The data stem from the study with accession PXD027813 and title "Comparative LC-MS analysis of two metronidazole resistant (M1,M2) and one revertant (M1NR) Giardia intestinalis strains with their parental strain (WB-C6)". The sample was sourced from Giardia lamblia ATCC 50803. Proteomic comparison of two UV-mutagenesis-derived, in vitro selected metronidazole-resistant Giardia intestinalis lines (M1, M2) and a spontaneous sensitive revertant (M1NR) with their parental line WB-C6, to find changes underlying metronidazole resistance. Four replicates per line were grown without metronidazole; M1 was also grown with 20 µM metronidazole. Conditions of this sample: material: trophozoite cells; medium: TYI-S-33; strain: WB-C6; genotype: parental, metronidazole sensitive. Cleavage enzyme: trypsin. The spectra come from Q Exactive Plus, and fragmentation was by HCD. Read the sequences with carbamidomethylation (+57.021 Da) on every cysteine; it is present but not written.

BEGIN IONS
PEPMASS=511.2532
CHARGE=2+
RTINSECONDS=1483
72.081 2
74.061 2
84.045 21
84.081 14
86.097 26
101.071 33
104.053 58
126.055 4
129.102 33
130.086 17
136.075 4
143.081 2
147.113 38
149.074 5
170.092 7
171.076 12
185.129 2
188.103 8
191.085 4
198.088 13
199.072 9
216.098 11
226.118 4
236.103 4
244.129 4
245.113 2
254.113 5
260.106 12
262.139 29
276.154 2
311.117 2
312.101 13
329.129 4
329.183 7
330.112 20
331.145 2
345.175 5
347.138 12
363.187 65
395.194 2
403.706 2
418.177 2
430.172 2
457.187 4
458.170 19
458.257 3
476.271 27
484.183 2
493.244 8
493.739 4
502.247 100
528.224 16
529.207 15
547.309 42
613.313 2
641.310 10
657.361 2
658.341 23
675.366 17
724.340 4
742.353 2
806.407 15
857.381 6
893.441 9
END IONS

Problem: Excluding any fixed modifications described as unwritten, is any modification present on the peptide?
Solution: Negative.

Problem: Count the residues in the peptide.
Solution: Number of residues: 9.

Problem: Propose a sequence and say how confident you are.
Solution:
- QSMQAITDK (0.99)

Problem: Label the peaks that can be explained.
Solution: parent-H2O^2+ 502.247 | y3 363.187 | Imm-M 104.053 | y5 547.309 | y1 147.113 | y1-H2O 129.102 | a1 101.071 | y2 262.139 | y4 476.271 | Imm-L/I 86.097 | y6-NH3 658.341 | Imm-Q-NH3 84.045 | b3-NH3 330.112 | b4-NH3 458.170 | y6 675.366 | y1-NH3 130.086 | b5-H2O 528.224 | y7 806.407 | b5-NH3 529.207 | Imm-K-NH3 84.081 | b2-H2O 198.088 | int(MQ) 260.106 | b3 347.138 | b2 216.098 | b6-H2O 641.310 | y8 893.441 | b2-NH3 199.072 | a2 188.103 | y6-H2O^2+ 329.183 | b8-H2O 857.381 | y3-H2O 345.175 | b4-H2O 457.187 | b3-H2O 329.129 | y2-H2O 244.129 | y4-H2O 458.257 | b7-H2O 742.353 | y2-NH3 245.113 | y7-NH3^2+ 395.194 | y7^2+ 403.706 | Imm-T 74.061 | int(SMQA) 418.177 | y6-H2O 657.361 | int(AI) 185.129 | int(MQA) 331.145

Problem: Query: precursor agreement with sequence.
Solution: Theoretical m/z = 511.2528, thus error = +0.8 ppm.

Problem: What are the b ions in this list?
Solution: b2 and b3.

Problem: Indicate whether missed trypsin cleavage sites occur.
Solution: No, none.